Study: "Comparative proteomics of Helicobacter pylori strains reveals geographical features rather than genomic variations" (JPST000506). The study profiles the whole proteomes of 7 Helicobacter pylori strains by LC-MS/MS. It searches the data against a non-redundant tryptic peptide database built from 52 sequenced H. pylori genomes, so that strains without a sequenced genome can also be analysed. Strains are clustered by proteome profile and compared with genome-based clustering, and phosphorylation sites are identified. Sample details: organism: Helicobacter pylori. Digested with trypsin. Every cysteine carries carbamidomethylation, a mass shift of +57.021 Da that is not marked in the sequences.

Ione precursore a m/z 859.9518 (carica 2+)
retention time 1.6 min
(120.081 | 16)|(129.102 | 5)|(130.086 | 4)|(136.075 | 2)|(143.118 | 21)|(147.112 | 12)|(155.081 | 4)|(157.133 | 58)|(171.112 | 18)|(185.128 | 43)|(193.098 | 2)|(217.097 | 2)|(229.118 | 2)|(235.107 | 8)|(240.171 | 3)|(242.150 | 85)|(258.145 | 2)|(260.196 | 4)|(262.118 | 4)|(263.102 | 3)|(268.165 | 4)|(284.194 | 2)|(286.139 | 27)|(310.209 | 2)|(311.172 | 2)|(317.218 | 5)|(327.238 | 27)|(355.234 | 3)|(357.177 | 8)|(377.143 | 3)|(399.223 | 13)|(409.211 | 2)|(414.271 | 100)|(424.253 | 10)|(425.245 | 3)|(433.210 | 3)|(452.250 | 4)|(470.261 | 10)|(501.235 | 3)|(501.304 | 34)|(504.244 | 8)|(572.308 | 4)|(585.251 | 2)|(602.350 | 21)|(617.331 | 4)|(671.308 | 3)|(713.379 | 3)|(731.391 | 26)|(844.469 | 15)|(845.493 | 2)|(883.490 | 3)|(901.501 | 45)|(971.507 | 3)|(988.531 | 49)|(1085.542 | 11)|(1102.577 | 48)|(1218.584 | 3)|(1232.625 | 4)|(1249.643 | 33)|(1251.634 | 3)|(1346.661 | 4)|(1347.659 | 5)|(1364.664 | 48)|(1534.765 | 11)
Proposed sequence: ALGLDFNSGLETSPGIK
Estimated confidence: 0.99
Chemical formula: C76H123N19O26
Theoretical neutral mass: 1717.8887 Da
Error: +0.2 ppm
Protein match: Multifunctional fusion protein (trpCF, A0AAE7P5X1)
Taxon: Helicobacter pylori
Measured neutral mass: 1717.889 Da
Peak assignments: 120.08 is F immonium; 129.10 is y1-H2O; 130.09 is y1-NH3; 143.12 is LG-CO internal; 147.11 is y1; 155.08 is PG internal; 157.13 is a2; 171.11 is LG internal; 185.13 is b2; 229.12 is LD internal; 235.11 is DF-CO internal; 242.15 is b3; 258.15 is SGL internal; 260.20 is y2; 262.12 is FN internal; 263.10 is DF internal; 268.17 is PGI internal; 284.19 is LGL internal; 286.14 is GLD internal; 317.22 is y3; 327.24 is a4; 355.23 is b4; 377.14 is DFN internal; 399.22 is LGLD internal; 414.27 is y4; 433.21 is GLDF internal; 452.25 is b5-H2O; 470.26 is b5; 501.30 is y5; 602.35 is y6; 617.33 is b6; 844.47 is y8; 883.49 is y9-H2O; 901.50 is y9; 1085.54 is y11-NH3; 1102.58 is y11; 1218.58 is b12; 1232.63 is y12-NH3; 1249.64 is y12; 1346.66 is y13-H2O; 1347.66 is y13-NH3; 1364.66 is y13; 1534.77 is y15